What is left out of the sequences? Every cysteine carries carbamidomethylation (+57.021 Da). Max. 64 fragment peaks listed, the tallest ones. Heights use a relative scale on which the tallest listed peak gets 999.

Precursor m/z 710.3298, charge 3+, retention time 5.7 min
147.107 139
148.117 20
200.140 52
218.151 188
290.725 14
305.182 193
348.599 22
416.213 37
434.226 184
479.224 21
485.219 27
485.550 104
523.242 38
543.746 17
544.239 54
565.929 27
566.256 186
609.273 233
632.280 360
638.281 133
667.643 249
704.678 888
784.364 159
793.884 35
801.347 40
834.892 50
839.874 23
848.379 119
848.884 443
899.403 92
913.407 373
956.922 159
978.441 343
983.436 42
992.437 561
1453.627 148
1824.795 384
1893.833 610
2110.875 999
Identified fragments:
mz,ion
218.151,y2 +AK
305.182,y3 +S
434.226,y4 +E
544.239,b4
801.347,b6 +QE
479.224,b7(2+) +R
543.746,b8(2+) +E
1453.627,b11 +THE
848.379,b13(2+) +LE
1824.795,b14 +E
200.140,y2-18
416.213,y4-18
784.364,y13-18(2+)
848.884,y14-18(2+)
913.407,y15-18(2+)
839.874,b13-17(2+)
1893.833,b15-18
983.436,b16-17(2+)
Possible sequences:
* EREEQERETHELEESAK, probability 99%
Chemical formula: C85H137N27O37; Calculated mass: 2127.9669 Da; Mass error: +0.3 ppm; Intensity explained: 40%; Cleavages seen: 8 of 16; Protein's organism: Sordaria macrospora; Neutral mass: 2127.968 Da

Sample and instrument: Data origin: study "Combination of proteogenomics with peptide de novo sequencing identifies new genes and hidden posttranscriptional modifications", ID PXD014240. This sample is of Sordaria macrospora origin. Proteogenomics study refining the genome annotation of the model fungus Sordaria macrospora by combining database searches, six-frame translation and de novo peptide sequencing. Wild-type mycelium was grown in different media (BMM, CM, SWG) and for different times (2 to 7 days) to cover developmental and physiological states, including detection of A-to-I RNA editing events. Sample conditions: strain: R19027 (wild type); genotype: wild type; genome: PRJNA391581; material: mycelium; time: 7 days; medium: BMM liquid medium; method: trypsin digestion, pH 8. Proteins were proteolysed with trypsin.